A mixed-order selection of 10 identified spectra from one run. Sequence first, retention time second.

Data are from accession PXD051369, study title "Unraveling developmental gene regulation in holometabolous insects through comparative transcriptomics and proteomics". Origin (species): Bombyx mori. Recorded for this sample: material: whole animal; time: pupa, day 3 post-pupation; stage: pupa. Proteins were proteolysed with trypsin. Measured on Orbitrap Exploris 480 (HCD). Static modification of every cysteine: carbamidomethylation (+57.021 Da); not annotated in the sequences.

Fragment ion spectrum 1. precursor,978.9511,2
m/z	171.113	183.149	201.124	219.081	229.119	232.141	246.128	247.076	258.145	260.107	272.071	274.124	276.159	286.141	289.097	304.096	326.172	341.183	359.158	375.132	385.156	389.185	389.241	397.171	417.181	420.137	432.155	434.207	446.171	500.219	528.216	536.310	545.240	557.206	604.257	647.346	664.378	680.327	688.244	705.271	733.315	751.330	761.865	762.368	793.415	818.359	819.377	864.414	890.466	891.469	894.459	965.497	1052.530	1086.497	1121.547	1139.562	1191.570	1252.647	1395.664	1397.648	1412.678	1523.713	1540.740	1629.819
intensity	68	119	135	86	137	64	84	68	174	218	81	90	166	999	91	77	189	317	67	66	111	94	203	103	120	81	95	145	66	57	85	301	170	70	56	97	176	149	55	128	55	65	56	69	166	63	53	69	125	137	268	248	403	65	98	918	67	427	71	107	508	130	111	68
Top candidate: LGDMQCLSSATEQFLEK
Probability correct: 90%
Peak annotations:
171.113 b2
201.124 internal LS
219.081 internal DM-CO
246.128 internal CL-CO
247.076 internal DM
258.145 a3
260.107 internal MQ
274.124 internal CL
276.159 y2
286.141 b3
289.097 internal QC
304.096 internal GDM
359.158 internal TEQ
375.132 internal DMQ
389.185 a4
389.241 y3
417.181 b4
420.137 internal MQC
432.155 internal GDMQ
528.216 b5-NH3
536.310 y4
545.240 b5
647.346 y5-NH3
688.244 b6-NH3
705.271 b6
761.865 y13-H2O++
762.368 y13-H2O++ M+1
793.415 y6
818.359 b7
894.459 y7
965.497 y8
1052.530 y9
1121.547 y10-H2O
1139.562 y10
1252.647 y11
1412.678 y12
1523.713 y13-NH3
1540.740 y13
Elution time: 100.2 minutes

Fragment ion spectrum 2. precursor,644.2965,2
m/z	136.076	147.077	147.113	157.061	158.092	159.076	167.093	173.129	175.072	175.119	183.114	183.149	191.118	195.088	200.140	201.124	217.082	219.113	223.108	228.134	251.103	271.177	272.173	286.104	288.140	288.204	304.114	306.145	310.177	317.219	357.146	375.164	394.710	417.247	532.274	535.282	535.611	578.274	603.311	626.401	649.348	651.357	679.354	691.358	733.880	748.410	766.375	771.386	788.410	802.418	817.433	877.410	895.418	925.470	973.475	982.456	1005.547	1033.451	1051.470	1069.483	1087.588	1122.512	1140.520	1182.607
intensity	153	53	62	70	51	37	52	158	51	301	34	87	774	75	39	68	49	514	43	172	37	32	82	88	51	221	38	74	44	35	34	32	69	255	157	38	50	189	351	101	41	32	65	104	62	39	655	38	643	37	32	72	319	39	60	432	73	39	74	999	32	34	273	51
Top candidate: FASSEYADELR
Probability correct: 99%
Peak annotations:
136.076 imm(Y)
147.077 internal SS-CO
157.061 internal SS-H2O
158.092 y1-NH3
159.076 internal AS
175.072 internal SS
175.119 y1
191.118 a2
217.082 internal SE
219.113 b2
271.177 y2-NH3
286.104 internal SSE-H2O
288.204 y2
304.114 internal SSE
306.145 b3
375.164 b4-H2O
417.247 y3
532.274 y4
603.311 y5
766.375 y6
877.410 y7-H2O
895.418 y7
982.456 y8
1051.470 y9-H2O
1069.483 y9
1122.512 y10-H2O
1140.520 y10
Looks chimeric with: INVHGGAVSLGHPIGMSGAR (3+, m/z 644.01): b2 228.134, y6 578.274, b7 649.348, y7 691.358, b8 748.410, y8 788.410, y9 925.470, b11 1005.547, y12 1182.607
Elution time: 59.2 minutes

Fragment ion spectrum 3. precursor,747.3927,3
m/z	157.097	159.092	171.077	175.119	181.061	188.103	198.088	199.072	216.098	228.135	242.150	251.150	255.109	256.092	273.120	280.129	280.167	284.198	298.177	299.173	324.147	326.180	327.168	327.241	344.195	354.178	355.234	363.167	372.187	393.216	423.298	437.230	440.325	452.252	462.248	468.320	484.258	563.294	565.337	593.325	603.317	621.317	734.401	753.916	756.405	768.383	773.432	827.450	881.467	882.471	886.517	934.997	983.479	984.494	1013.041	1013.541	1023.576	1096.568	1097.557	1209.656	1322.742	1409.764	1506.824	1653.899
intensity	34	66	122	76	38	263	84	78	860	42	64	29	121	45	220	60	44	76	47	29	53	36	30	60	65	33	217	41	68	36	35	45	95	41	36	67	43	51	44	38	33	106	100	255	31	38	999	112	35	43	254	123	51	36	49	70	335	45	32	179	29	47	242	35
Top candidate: NTGVSQFPSLWHIPITWTR
Probability correct: 99%
Peak annotations:
157.097 internal GV
159.092 imm(W)
175.119 y1
188.103 a2
198.088 b2-H2O
199.072 b2-NH3
216.098 b2
251.150 internal HI
255.109 b3-H2O
256.092 b3-NH3
273.120 b3
280.167 internal PSL-H2O
298.177 internal PSL
324.147 internal WH
344.195 a4
354.178 b4-H2O
363.167 internal SQF
372.187 b4
437.230 internal LWH
462.248 y3
484.258 internal PSLW
563.294 y4
621.317 internal PSLWH
734.401 internal PSLWHI
753.916 y12++
756.405 y6-NH3
773.432 y6
827.450 y13++
882.471 y14-H2O++
886.517 y7
934.997 y15++
1013.041 y17++
1013.541 y17++ M+1
1023.576 y8
1209.656 y9
1322.742 y10
1409.764 y11
1506.824 y12
1653.899 y13
Elution time: 112.1 minutes

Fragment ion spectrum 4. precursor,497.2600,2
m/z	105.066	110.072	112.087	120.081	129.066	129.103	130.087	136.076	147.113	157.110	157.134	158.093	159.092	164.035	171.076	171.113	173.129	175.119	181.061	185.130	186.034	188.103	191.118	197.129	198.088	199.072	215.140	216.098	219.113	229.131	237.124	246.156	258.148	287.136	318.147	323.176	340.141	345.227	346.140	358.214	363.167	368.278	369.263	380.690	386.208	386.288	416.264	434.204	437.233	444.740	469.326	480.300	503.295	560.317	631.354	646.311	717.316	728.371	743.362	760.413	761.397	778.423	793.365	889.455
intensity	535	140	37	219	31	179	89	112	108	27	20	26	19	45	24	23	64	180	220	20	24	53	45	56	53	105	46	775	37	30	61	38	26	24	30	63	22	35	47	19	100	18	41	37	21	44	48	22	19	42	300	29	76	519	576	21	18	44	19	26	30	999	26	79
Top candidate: SQFAGSAVAR
Probability correct: 99%
Peak annotations:
112.087 imm(R-NH3)
120.081 imm(F)
129.066 internal AG
157.110 y1-H2O
158.093 y1-NH3
171.113 internal AV
175.119 y1
188.103 a2
191.118 internal FA-CO
198.088 b2-H2O
199.072 b2-NH3
216.098 b2
219.113 internal FA
229.131 y2-NH3
246.156 y2
258.148 internal SAV
287.136 internal AGSA
345.227 y3
346.140 b3-NH3
363.167 b3
416.264 y4
434.204 b4
444.740 y9-H2O++
503.295 y5
560.317 y6
631.354 y7
760.413 y8-H2O
761.397 y8-NH3
778.423 y8
889.455 y9-NH3
Elution time: 37.1 minutes

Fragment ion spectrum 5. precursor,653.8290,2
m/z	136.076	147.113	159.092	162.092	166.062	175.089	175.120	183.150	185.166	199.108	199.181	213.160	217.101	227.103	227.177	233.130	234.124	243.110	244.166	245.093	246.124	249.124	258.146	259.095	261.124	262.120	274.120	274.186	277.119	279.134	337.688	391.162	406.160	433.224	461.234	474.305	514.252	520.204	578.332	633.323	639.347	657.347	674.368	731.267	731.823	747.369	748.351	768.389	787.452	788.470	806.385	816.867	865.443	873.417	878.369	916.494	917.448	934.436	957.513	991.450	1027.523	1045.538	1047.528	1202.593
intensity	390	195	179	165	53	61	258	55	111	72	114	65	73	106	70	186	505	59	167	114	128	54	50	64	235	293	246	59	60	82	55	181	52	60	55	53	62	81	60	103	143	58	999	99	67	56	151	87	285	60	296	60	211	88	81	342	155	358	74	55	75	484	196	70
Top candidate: NFEELPSAMLR
Probability correct: 99%
Peak annotations:
175.120 y1
234.124 a2
245.093 b2-NH3
262.120 b2
337.688 y6++
391.162 b3
406.160 internal FEE
520.204 b4
657.347 y6-NH3
674.368 y6
787.452 y7
916.494 y8
1027.523 y9-H2O
1045.538 y9
Elution time: 89.7 minutes

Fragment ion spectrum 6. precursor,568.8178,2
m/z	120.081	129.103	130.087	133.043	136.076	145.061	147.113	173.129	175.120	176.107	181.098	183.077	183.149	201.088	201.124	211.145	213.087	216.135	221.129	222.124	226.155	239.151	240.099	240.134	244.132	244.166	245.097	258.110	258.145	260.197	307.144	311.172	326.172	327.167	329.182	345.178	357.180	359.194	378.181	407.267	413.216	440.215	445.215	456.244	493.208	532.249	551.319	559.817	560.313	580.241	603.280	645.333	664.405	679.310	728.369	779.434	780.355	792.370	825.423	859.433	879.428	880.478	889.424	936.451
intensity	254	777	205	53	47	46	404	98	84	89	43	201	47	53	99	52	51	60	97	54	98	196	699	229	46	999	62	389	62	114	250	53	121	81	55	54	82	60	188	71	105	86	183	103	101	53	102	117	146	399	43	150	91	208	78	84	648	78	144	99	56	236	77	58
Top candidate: QKTDGSLFIK
Probability correct: 99%
Peak annotations:
120.081 imm(F)
129.103 y1-H2O
130.087 y1-NH3
147.113 y1
239.151 b2-H2O
240.134 b2-NH3
258.145 internal GSL
260.197 y2
327.167 internal KTD-H2O
345.178 internal KTD
357.180 b7-NH3++
407.267 y3
559.817 precursor-H2O++
560.313 precursor-NH3++
664.405 y6
779.434 y7
859.433 b8-H2O
880.478 y8
Elution time: 48.3 minutes

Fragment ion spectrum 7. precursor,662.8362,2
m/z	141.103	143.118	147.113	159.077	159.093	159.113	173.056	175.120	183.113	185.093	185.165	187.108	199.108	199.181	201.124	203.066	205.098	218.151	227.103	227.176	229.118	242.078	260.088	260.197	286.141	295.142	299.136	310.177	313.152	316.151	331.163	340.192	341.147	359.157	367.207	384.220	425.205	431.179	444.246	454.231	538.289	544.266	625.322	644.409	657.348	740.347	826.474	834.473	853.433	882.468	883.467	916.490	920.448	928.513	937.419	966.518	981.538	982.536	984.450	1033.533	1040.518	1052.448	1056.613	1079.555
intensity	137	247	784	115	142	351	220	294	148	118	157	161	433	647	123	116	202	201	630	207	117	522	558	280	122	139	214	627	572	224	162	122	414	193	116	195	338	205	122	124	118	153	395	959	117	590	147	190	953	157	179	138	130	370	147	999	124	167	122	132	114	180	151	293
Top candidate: GDSVLLDSLDYK
Probability correct: 99%
Peak annotations:
147.113 y1
173.056 b2
242.078 b3-H2O
260.088 b3
310.177 y2
316.151 internal LDS
331.163 a4
341.147 b4-H2O
359.157 b4
425.205 y3
431.179 internal DSLD
454.231 b5-H2O
538.289 y4
625.322 y5
740.347 y6
853.433 y7
966.518 y8
Elution time: 88.9 minutes

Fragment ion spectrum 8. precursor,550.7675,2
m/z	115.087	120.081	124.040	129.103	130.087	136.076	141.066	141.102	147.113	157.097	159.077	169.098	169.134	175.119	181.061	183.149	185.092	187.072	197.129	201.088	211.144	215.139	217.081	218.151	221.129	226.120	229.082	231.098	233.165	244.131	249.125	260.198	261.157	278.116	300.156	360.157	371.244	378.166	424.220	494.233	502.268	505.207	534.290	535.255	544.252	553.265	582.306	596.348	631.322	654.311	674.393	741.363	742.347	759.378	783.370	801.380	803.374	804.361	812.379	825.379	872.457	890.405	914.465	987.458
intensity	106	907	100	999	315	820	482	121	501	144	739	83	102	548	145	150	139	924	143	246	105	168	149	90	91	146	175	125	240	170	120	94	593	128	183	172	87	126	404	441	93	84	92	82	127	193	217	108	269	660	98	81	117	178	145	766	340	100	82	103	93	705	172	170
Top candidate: GEIFTEYNK
Probability correct: 99%
Peak annotations:
120.081 imm(F)
129.103 y1-H2O
130.087 y1-NH3
136.076 imm(Y)
147.113 y1
159.077 a2
187.072 b2
221.129 internal FT-CO
231.098 internal TE
244.131 y2-NH3
249.125 internal FT
261.157 y2
278.116 internal YN
300.156 b3
360.157 internal FTE-H2O
378.166 internal FTE
424.220 y3
535.255 y4-H2O
553.265 y4
654.311 y5
783.370 y6-H2O
801.380 y6
914.465 y7
Elution time: 54.4 minutes

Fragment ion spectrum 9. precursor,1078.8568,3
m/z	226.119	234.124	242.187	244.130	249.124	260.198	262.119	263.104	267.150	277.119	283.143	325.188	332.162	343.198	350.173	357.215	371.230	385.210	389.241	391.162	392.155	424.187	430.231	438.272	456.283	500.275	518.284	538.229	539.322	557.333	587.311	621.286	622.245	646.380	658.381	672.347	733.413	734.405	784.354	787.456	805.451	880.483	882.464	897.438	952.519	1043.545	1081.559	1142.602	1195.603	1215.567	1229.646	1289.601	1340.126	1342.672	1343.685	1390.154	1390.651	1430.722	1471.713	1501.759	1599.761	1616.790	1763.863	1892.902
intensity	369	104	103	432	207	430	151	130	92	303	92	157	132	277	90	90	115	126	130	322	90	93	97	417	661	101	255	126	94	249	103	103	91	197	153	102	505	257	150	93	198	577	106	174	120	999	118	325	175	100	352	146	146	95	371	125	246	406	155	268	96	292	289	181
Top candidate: VDKLTTFFENFEFDASNSVYFSKEEIK
Probability correct: 99%
Peak annotations:
234.124 internal NF-CO
242.187 y2-H2O
244.130 internal DK
249.124 internal TF
260.198 y2
262.119 internal NF
263.104 internal FD
277.119 internal FE
325.188 b3-H2O
332.162 internal TTF-H2O
343.198 b3
350.173 internal TTF
357.215 internal DKL
371.230 y3-H2O
389.241 y3
391.162 internal FEN
424.187 internal FFE
438.272 b4-H2O
456.283 b4
500.275 y4-H2O
518.284 y4
538.229 internal FFEN
539.322 b5-H2O
557.333 b5
646.380 y5
658.381 b6
672.347 y11++
733.413 y6
805.451 b7
880.483 y7
952.519 b8
1043.545 y8
1081.559 b9
1195.603 b10
1215.567 y20++
1229.646 y10
1342.672 b11
1343.685 y11
1390.154 y23++
1390.651 y23++ M+1
1430.722 y12
1471.713 b12
1501.759 y13
1599.761 y14-NH3
1616.790 y14
1763.863 y15
1892.902 y16
Elution time: 111.7 minutes

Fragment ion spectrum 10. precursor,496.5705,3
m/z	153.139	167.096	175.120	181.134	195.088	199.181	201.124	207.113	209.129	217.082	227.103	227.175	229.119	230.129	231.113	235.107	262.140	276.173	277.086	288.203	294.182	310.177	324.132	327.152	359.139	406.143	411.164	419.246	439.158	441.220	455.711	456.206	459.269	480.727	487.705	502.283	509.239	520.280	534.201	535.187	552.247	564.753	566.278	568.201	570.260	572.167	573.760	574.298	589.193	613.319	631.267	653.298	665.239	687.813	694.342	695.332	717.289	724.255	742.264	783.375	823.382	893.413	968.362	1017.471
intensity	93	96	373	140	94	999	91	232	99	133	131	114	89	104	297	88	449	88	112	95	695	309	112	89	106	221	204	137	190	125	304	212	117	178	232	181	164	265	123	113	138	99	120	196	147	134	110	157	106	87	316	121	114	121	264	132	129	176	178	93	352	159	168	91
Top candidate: LIDEGHESSPEFK
Probability correct: 99%
Peak annotations:
199.181 a2
227.175 b2
276.173 y2-H2O
294.182 y2
324.132 internal EGH
411.164 internal GHES
439.158 internal DEGH
480.727 y8++
509.239 y9++
520.280 y4
564.753 y10-H2O++
573.760 y10++
631.267 y11++
687.813 y12++
694.342 y6
823.382 y7
1017.471 y9
Elution time: 45.6 minutes